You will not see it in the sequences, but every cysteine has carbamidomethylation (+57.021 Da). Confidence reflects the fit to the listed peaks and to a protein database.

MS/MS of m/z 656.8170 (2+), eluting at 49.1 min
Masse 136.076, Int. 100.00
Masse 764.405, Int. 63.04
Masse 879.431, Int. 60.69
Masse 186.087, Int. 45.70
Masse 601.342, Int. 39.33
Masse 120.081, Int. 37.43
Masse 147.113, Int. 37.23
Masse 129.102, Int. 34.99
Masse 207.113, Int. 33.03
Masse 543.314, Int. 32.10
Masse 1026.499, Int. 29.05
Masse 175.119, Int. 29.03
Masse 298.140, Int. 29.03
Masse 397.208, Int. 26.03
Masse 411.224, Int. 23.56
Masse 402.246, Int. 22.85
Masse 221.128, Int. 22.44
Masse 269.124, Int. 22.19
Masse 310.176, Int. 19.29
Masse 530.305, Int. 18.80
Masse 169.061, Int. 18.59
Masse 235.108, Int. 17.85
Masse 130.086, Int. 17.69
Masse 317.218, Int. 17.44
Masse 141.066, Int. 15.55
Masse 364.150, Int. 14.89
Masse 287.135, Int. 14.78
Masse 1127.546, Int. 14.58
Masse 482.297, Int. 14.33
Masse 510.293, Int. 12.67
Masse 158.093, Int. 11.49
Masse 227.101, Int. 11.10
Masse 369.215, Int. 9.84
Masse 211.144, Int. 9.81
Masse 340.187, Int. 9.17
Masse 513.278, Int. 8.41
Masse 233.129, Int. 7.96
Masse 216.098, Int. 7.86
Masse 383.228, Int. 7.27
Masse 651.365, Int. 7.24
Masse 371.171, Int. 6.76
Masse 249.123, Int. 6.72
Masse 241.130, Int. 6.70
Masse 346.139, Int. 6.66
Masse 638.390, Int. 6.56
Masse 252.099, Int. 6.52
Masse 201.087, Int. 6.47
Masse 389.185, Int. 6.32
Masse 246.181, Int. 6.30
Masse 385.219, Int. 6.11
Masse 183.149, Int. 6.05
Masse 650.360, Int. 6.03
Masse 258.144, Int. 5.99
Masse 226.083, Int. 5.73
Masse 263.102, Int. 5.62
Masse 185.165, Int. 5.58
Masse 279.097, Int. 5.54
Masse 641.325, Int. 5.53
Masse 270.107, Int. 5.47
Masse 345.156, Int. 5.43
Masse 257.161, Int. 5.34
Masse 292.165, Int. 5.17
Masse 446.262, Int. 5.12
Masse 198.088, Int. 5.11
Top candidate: ANTFDYAQGGLR [99%]
Mods: none
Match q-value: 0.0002
From protein: Uncharacterized protein (TDE_0467, Q73QH6)
Neutral mass: 1311.619 Da
Assignments:
| m/z | ion |
|---|---|
| 120.08 | imm F |
| 136.08 | imm Y |
| 158.09 | a2 |
| 169.06 | b2-NH3 |
| 175.12 | y1 |
| 186.09 | b2 |
| 198.09 | int(NT-H2O) |
| 207.11 | int(YA-CO) |
| 216.10 | int(NT) |
| 221.13 | int(TF-CO) |
| 235.11 | int(YA) |
| 249.12 | int(TF) |
| 263.10 | int(FD) |
| 269.12 | b3-H2O |
| 270.11 | b3-NH3 |
| 279.10 | int(DY) |
| 287.14 | b3 |
| 346.14 | int(TFD-H2O) |
| 364.15 | int(TFD) |
| 385.22 | y4-NH3 |
| 402.25 | y4 |
| 513.28 | y5-NH3 |
| 530.31 | y5 |
| 601.34 | y6 |
| 764.41 | y7 |
| 879.43 | y8 |
| 1026.50 | y9 |
| 1127.55 | y10 |

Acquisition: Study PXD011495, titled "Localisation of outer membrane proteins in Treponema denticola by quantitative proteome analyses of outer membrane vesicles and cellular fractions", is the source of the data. Sampled organism(s): Treponema denticola ATCC 35405. Sample details: strain: ATCC 35405. Cleavage enzyme: trypsin. Data acquired on Q Exactive.